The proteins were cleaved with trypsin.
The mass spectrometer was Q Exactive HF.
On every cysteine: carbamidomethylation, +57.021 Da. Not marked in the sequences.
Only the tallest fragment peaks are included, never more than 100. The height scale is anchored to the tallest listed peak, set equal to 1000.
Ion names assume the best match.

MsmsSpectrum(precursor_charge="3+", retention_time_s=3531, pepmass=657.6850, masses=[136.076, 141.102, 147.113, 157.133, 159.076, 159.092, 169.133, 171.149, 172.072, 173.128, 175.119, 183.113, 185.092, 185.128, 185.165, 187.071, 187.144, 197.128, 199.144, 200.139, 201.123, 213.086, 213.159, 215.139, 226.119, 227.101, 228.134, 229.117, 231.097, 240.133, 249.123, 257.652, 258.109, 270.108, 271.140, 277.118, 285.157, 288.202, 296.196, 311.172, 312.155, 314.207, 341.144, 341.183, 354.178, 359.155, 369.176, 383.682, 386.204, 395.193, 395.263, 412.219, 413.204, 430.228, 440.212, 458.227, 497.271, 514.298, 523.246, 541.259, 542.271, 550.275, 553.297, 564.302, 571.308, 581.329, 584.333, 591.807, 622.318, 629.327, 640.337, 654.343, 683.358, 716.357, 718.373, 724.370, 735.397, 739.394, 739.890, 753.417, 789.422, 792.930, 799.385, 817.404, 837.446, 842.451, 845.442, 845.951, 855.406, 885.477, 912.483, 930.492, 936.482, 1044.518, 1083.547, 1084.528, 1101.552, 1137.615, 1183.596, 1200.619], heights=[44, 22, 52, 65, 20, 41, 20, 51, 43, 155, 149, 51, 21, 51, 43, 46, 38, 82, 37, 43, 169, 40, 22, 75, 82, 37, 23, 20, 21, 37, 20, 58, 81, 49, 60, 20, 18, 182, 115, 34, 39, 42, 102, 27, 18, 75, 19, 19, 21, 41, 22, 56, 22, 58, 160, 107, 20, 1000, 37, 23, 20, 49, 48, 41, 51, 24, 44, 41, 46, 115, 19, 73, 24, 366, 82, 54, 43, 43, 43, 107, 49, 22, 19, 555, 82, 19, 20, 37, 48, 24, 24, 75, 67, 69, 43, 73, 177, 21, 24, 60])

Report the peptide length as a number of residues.
Residues: 19.

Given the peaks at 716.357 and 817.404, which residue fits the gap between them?
The two peaks differ by 101.047; this matches threonine (T), residue mass 101.048.

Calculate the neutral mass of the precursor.
Result 1970.033 Da; calc: (m/z − 1.00728) × 3.

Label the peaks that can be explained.
y1 +R = 175.119, y2 +L = 288.202, y4 +PE = 514.298, y4^2 = 257.652, y5 +D = 629.327, y6 +S = 716.357, y7 +T = 817.404, y8 +L = 930.492, y10 +GN = 1101.552, y11 +V = 1200.619, b3 +AGE = 258.109, b4 +T = 359.155, b5 +V = 458.227, b6 +I = 571.308, y4-NH3 = 497.271, y7-H2O = 799.385, y8-H2O = 912.483, y10-H2O = 1083.547, y10-NH3 = 1084.528, y10-H2O^2 = 542.271, y11-NH3 = 1183.596, y11-H2O^2 = 591.807, b4-H2O = 341.144, b5-H2O = 440.212, b6-H2O = 553.297, b7-H2O = 654.343, b8-H2O = 753.417, b12-NH3 = 1137.615, a5 = 430.228, internal GE-CO = 159.076, internal VV-CO = 171.149, internal GN = 172.072, internal TV-CO = 173.128, internal TV-H2O = 183.113, internal DP-CO = 185.092, internal VI-CO = 185.165, internal GE = 187.071, internal IT-CO = 187.144, internal IT-H2O = 197.128, internal VV = 199.144, internal NL-CO = 200.139, internal TV = 201.123, internal DP = 213.086, internal VI = 213.159, internal IT = 215.139, internal PE = 227.101, internal NL = 228.134, internal ET = 231.097, internal VGN = 271.140, internal GNL = 285.157, internal TVI-H2O = 296.196, internal TVI = 314.207, internal GNLT = 386.204

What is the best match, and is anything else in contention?
AGETVITVVGNLTSDPELR (secure)

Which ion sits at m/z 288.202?
m/z 288.202 is y2: the last 2 residues (LR), charge 1+.

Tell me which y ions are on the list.
y1, y2, y4, y5, y6, y7, y8, y10 and y11.